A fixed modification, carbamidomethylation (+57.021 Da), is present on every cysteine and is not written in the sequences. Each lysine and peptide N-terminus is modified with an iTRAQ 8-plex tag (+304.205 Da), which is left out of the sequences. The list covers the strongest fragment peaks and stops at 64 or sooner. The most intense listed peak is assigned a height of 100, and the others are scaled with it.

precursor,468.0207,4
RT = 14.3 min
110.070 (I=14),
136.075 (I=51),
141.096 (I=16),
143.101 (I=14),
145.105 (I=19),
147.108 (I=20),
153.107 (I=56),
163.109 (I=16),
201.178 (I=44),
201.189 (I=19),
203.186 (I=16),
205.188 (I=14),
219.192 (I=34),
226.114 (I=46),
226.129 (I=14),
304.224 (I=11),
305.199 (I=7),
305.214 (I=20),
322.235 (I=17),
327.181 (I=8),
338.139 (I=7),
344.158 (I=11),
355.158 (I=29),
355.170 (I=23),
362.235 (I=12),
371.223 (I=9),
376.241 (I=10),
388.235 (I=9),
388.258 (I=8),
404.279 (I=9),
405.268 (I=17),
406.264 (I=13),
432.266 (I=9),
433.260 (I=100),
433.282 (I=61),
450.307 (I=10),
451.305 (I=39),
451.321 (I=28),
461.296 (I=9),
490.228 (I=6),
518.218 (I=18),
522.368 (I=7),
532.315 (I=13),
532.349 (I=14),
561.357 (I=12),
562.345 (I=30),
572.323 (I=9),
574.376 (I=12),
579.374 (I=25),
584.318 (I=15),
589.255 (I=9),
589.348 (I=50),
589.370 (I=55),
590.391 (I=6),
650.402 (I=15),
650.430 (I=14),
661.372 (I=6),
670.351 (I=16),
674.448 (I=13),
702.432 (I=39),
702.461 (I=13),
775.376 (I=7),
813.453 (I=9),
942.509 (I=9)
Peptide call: QVGLPQEYAQK 99%
Modifications: only the fixed ones
Formula: C70[13C]14H137N21[15N]2O24
Monoisotopic mass: 1868.0617 Da
Backbone bonds with an ion: 9 of 10
Labelled peaks: 136.08 imm. Y, 305.21 tag ion, 355.16 int PQE, 405.27 a1, 433.28 b1, 451.32 y1, 518.22 int PQEY, 532.35 b2, 561.36 a3, 562.35 y2-17, 572.32 b3-17, 579.37 y2, 584.32 y7(2+), 589.26 int PQEYA, 589.37 b3, 650.40 y3, 674.45 a4, 702.43 b4, 813.45 y4, 942.51 y5

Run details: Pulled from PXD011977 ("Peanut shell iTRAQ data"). The biological source of the sample is Arachis hypogaea. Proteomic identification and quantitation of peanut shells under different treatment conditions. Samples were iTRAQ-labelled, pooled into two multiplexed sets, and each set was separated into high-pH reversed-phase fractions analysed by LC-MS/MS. Conditions of this sample: run type: fraction series; material: shell; extract: high-pH reversed-phase peptide fraction; itraq channels: mixed treatment conditions. Protease for the digest: trypsin. MS used: TripleTOF 5600.